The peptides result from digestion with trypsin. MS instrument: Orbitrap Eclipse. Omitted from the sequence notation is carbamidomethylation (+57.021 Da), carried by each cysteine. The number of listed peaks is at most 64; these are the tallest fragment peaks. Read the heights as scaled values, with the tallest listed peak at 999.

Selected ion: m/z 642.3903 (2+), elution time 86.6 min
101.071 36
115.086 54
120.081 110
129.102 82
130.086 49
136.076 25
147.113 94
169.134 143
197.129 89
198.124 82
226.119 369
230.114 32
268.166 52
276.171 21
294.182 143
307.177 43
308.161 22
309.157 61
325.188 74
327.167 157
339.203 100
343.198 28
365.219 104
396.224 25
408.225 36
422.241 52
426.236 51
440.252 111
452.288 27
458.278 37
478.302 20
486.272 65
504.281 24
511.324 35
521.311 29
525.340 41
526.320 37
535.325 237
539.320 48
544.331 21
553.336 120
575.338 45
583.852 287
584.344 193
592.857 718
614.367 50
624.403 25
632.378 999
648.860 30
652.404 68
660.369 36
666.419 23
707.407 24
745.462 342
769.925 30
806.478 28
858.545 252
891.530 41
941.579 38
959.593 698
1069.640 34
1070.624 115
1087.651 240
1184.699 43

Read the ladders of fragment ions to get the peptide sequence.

For precursor m/z 642.3903 and charge 2+: neutral mass 1282.766 Da.

From a start of water plus a proton (19.018), the y ions read from the C-terminal end:
y1 147.113: +128.095 = K
y2 294.182: +147.069 = F
y3 365.219: +71.037 = A
y4 478.302: +113.083 = L/I
y5 535.325: +57.023 = G
y6 632.378: +97.053 = P
y7 745.462: +113.084 = L/I
y8 858.545: +113.083 = L/I
y9 959.593: +101.048 = T
y10 1087.651: +128.058 = Q
y11 1184.699: +97.048 = P
Intact peptide (MH+) less the final y ion: 99.07 = V

b ions: N-terminus first, starting mass one proton (1.007):
b2 197.129: +196.122 = a gap, perhaps P + V
b3 325.188: +128.059 = Q
b4 426.236: +101.048 = T
b5 539.320: +113.084 = L/I
b6 652.404: +113.084 = L/I
b8 806.478: +154.074 = a gap, perhaps G + P

Peptide matched to the spectrum: VPQTLLPGLAFK, computed mass 1282.765 Da. The ladders do not distinguish L from I.

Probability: 99%
Peak labels:
imm Q	101.071
imm F	120.081
y1-18	129.102
y1-17	130.086
y1	147.113
a2	169.134
b2	197.129
int PQ-28	198.124
int PQ	226.119
int QT	230.114
int LPG	268.166
y2-18	276.171
y2	294.182
b3-18	307.177
b3-17	308.161
int PQT-18	309.157
b3	325.188
int PQT	327.167
int PGLA	339.203
int QTL	343.198
y3	365.219
b4-18	408.225
b4	426.236
int PQTL	440.252
y4	478.302
int PGLAF	486.272
a5	511.324
b5-18	521.311
y5	535.325
b5	539.320
y10(2+)	544.331
int PQTLL	553.336
y11-18(2+)	583.852
y11-17(2+)	584.344
y11(2+)	592.857
y6	632.378
b6	652.404
y7	745.462
b8	806.478
y8	858.545
y9-18	941.579
y9	959.593
y10-18	1069.640
y10-17	1070.624
y10	1087.651
y11	1184.699